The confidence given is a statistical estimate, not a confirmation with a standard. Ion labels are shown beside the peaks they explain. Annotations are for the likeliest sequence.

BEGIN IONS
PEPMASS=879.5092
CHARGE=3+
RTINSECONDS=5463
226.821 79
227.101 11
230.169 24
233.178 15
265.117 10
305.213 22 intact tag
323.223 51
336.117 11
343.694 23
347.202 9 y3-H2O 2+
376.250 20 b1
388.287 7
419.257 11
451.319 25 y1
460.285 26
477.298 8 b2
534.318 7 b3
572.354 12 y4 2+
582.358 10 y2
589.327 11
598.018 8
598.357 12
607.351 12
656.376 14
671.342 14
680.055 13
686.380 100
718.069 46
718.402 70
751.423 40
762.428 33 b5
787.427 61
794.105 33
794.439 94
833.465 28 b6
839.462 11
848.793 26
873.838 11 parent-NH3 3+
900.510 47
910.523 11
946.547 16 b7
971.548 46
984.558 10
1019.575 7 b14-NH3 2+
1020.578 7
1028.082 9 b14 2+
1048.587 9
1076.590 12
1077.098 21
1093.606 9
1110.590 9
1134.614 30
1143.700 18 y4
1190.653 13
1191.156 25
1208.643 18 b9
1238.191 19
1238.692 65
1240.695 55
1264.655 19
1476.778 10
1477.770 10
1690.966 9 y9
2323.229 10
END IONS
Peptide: (tmtpro)-ATGLDALFDATIK(tmtpro)EMK(tmtpro) [0.60]; alternatively (tmtpro)-ATGLDALFDATLK(tmtpro)EMK(tmtpro) [0.35]
The I/L forms fit the peaks equally well.
Precursor neutral mass: 2635.506 Da

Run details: Proteolytic enzyme: trypsin. Mass spectrometer used: Orbitrap Fusion Lumos.